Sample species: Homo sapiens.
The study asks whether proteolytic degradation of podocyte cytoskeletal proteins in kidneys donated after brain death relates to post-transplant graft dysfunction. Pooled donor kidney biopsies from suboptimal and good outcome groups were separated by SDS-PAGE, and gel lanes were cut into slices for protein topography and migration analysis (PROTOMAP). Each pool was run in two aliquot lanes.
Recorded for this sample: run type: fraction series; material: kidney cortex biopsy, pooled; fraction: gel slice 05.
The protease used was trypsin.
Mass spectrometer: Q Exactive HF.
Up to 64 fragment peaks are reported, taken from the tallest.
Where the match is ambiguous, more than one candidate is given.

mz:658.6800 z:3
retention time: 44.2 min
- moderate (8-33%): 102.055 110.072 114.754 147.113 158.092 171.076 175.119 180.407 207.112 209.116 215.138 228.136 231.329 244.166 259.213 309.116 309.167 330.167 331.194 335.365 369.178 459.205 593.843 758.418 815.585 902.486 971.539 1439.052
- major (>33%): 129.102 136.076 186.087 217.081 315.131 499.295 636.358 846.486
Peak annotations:
mz,ion
147.113,y1
244.166,y2
331.194,y3
971.539,y9
593.843,y11(2+)
758.418,y14(2+)
217.081,b2
330.167,b3
459.205,b4
129.102,y1-H2O
102.055,Imm-E
Peptide call: TDLEITDSKVSNLQVSPK
Confidence: 0.90
Explained intensity: 34% | Bond coverage: 8 of 17 | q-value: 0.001 | Source protein: Phosphatidylinositol 4-phosphate 3-kinase C2 domain-containing subunit alpha (PIK3C2A, O00443) | Residues: 244-261 | Neutral mass: 1973.018 Da | Order taken from the database: T1-D2, I5-D7, S8-K9, V10-V15